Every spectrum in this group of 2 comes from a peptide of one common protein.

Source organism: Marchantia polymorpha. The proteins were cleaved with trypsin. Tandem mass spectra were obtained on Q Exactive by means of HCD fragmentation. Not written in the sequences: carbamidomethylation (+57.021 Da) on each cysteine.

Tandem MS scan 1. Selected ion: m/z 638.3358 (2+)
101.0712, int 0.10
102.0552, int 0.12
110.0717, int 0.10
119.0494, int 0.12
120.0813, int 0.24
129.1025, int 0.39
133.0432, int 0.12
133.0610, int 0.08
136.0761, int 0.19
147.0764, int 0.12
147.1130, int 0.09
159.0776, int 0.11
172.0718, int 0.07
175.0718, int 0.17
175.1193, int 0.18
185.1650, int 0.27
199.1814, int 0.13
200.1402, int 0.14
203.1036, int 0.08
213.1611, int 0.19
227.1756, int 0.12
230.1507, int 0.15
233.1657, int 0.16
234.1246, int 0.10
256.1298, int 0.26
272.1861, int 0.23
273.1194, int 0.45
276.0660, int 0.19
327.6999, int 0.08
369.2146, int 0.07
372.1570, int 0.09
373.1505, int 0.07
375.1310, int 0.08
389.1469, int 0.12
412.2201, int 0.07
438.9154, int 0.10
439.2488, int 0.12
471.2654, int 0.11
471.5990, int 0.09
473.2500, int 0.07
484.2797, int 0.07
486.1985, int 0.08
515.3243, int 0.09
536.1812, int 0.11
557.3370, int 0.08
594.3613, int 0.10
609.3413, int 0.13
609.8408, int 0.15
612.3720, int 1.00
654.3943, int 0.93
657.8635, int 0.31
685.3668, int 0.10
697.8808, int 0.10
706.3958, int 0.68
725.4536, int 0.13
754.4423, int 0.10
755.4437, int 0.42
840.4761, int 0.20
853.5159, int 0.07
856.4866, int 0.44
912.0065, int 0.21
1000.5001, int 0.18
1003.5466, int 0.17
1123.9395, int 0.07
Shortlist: {"TGNFTTPPTALR": 0.99}
Labelled peaks: y1 (175.1193) | y5 (557.3370) | y6 (654.3943) | y6^2 (327.6999) | y7 (755.4437) | y8 (856.4866) | y9 (1003.5466) | b2 (159.0776) | b3 (273.1194) | y7-18^2 (369.2146) | imm. F (120.0813)

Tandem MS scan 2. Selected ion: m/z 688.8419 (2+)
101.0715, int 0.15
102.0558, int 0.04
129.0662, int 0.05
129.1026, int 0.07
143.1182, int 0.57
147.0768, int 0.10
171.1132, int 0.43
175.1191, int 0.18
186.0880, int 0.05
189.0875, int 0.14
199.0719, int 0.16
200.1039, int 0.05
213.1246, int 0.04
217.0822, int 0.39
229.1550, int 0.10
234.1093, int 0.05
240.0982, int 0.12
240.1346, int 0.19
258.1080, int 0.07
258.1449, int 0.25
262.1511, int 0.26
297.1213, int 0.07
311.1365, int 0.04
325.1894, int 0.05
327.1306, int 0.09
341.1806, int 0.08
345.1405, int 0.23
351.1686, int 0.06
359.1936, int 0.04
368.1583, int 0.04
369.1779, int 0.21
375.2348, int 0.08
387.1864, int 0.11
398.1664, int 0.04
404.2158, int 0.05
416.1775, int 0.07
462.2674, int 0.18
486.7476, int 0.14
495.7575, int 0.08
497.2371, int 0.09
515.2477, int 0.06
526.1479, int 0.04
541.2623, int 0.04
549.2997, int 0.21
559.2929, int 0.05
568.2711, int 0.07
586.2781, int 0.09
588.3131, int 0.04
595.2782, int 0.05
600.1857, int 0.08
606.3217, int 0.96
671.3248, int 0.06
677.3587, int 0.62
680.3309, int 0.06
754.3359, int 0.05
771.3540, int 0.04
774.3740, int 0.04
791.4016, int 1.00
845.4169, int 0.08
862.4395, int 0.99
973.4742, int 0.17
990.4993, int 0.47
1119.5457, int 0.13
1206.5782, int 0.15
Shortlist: {"GLSEQANAGSSLSR": 0.99}
Labelled peaks: y1 (175.1191) | y2 (262.1511) | y3 (375.2348) | y4 (462.2674) | y5 (549.2997) | y6 (606.3217) | y7 (677.3587) | y8 (791.4016) | y9 (862.4395) | y10 (990.4993) | y10^2 (495.7575) | y11 (1119.5457) | y12 (1206.5782) | b2 (171.1132) | b3 (258.1449) | b4 (387.1864) | b5 (515.2477) | b6 (586.2781) | y6-18 (588.3131) | y8-17 (774.3740) | y9-17 (845.4169) | y10-17 (973.4742) | y10-18^2 (486.7476) | y12-17^2 (595.2782) | b3-18 (240.1346) | b4-18 (369.1779) | b5-18 (497.2371) | b6-18 (568.2711) | b8-17 (754.3359) | a2 (143.1182) | a4 (359.1936) | precursor-17^2 (680.3309) | AG internal (129.0662) | AN internal (186.0880) | SE-28 internal (189.0875) | SE-18 internal (199.0719) | QA internal (200.1039) | SE internal (217.0822) | EQ-18 internal (240.0982) | EQ internal (258.1080) | SEQ-18 internal (327.1306) | SEQ internal (345.1405) | SEQA internal (416.1775) | imm. Q (101.0715) | imm. E (102.0558)

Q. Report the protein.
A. Uncharacterized protein (AXG93_3556s1030, A0A176WJB8).